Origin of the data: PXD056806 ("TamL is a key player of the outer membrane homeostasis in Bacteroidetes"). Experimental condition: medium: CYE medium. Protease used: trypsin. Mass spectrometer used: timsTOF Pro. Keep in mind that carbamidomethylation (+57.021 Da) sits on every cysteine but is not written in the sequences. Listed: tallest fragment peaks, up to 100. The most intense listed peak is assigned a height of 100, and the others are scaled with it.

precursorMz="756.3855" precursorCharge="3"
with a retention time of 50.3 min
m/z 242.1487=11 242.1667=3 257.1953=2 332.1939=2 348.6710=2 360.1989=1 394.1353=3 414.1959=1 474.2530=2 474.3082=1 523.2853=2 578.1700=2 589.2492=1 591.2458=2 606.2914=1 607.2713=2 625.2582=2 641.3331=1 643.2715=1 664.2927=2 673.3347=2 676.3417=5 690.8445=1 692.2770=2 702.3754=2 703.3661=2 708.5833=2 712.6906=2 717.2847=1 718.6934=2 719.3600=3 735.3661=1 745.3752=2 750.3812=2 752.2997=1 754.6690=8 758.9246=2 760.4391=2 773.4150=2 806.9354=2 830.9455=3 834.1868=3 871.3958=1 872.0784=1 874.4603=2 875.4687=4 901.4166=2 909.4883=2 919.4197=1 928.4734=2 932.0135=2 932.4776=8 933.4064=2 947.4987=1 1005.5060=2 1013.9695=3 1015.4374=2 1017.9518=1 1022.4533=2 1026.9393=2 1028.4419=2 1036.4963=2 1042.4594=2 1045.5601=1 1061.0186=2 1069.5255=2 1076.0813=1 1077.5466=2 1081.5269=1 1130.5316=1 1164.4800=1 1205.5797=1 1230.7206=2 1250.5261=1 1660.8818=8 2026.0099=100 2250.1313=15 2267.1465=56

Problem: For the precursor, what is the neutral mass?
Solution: That works out to 2266.135 Da: (m/z − 1.00728) × 3.

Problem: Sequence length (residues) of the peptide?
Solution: The peptide is 21 residues long.

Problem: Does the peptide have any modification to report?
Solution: Yes, report deamidation on N4.

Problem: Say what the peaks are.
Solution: 474.3082 y4, 1045.5601 y9, 523.2853 y9²⁺, 702.3754 y13²⁺, 758.9246 y14²⁺, 1660.8818 y16, 830.9455 y16²⁺, 874.4603 y17²⁺, 2026.0099 y19, 1077.5466 y20²⁺, 718.6934 y20³⁺, 242.1487 b2, 607.2713 b5, 664.2927 b6, 1061.0186 b20²⁺, 257.1953 y2-H2O, 928.4734 y8-H2O, 1205.5797 b12-NH3, 750.3812 prec-H2O³⁺, 2267.1465 prec

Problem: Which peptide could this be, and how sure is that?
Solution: LQYN[Deamidated]SGSISSLAVNQTEAQKK (fairly high)